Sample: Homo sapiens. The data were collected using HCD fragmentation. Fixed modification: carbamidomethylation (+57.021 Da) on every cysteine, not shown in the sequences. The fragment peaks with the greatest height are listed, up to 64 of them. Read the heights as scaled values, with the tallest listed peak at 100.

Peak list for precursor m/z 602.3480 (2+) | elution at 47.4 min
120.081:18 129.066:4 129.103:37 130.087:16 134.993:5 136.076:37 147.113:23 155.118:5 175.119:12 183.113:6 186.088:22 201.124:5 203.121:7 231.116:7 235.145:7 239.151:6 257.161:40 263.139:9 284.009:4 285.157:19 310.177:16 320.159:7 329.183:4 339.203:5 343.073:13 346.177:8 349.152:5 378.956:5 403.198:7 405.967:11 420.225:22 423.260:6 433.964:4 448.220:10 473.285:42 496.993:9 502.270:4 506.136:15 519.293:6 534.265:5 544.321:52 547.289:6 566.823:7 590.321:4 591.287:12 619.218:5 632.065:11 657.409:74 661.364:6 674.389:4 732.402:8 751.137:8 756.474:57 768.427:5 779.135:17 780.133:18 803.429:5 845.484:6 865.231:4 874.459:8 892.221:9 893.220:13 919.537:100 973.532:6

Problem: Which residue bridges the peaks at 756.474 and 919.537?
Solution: The two peaks differ by 163.063; this matches tyrosine (Y), residue mass 163.063.

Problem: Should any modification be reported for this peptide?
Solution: None.

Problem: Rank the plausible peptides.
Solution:
1. GAGVYVLAGAVAR, 99%

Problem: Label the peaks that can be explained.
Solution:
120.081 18 ?
129.066 4 b(2)
129.103 37 ?
130.087 16 ?
134.993 5 ?
136.076 37 imm(Y)
147.113 23 ?
155.118 5 ?
175.119 12 y(1)
183.113 6 ?
186.088 22 b(3)
201.124 5 ?
203.121 7 ?
231.116 7 ?
235.145 7 internal VY-CO
239.151 6 ?
257.161 40 a(4)
263.139 9 internal VY
284.009 4 ?
285.157 19 b(4)
310.177 16 ?
320.159 7 internal GVY
329.183 4 ?
339.203 5 ?
343.073 13 ?
346.177 8 ?
349.152 5 ?
378.956 5 ?
403.198 7 ?
405.967 11 ?
420.225 22 a(5)
423.260 6 ?
433.964 4 ?
448.220 10 b(5)
473.285 42 y(5)
496.993 9 ?
502.270 4 ?
506.136 15 ?
519.293 6 a(6)
534.265 5 ?
544.321 52 y(6)
547.289 6 b(6)
566.823 7 ?
590.321 4 ?
591.287 12 ?
619.218 5 ?
632.065 11 ?
657.409 74 y(7)
661.364 6 ?
674.389 4 ?
732.402 8 ?
751.137 8 ?
756.474 57 y(8)
768.427 5 ?
779.135 17 ?
780.133 18 ?
803.429 5 ?
845.484 6 ?
865.231 4 ?
874.459 8 ?
892.221 9 ?
893.220 13 ?
919.537 100 y(9)
973.532 6 ?

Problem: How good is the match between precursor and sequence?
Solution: Calculated m/z 602.3459 implies an error of +3.6 ppm.

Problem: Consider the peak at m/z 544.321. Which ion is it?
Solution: The ion observed at m/z 544.321 is y(6). It represents the last 6 residues (AGAVAR), charge 1+.

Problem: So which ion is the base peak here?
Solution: Peak m/z 919.537 -> y(9): the last 9 residues (YVLAGAVAR), charge 1+.